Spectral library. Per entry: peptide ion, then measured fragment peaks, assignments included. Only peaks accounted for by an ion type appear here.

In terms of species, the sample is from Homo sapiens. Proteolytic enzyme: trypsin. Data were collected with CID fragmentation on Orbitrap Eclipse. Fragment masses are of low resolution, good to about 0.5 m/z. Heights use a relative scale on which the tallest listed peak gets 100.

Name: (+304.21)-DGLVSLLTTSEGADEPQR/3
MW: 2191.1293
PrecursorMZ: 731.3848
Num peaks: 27
400.24 80 y3
401.19 15 y3 isotope
529.27 39 y4
552.48 23 b8(2+)
593.91 100 b9-H2O(2+)
602.91 17 b9(2+)
637.48 61 b10-H2O(2+)
644.27 34 y5
689.39 22 b4
690.27 12 b4 isotope
702.02 62 b11-H2O(2+)
715.37 17 y6
739.49 23 b12(2+)
772.36 63 y7
773.38 19 y7 isotope
775.02 86 b13(2+)
823.57 16 b14-H2O(2+)
832.62 12 b14(2+)
888.12 20 b15-H2O(2+)
889.57 27 b6
897.07 58 b15(2+)
901.42 27 y8
988.43 21 y9
1002.62 38 b7
1003.68 12 b7 isotope
1103.70 15 b8
1204.68 21 b9
Match probability: 99%

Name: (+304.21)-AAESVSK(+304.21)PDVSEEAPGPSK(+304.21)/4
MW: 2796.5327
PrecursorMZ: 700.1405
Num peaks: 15
318.33 8 y3(2+)
395.35 56 y5(2+)
451.31 4 y1
538.30 4 y2
635.37 10 y3
636.46 4 y3 isotope
641.26 17 b7(2+)
759.02 3 y12(2+)
762.41 3 b5
789.42 17 y5
790.42 5 y5 isotope
797.07 6 b10(2+)
969.59 5 b13(2+)
1005.14 100 b14(2+)
1082.16 7 b16(2+)
Match probability: 99%

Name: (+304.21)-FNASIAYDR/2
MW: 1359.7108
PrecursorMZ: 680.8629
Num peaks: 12
452.31 59 b1
549.29 41 b2-NH3
566.31 24 b2
637.36 24 b3 or y5
671.75 49 p-H2O(2+)
724.37 32 y6 or b4
795.55 29 y7
837.44 26 b5
908.43 45 b6
909.37 54 y8
1186.46 100 b8
1187.52 42 b8 isotope
Match probability: 99%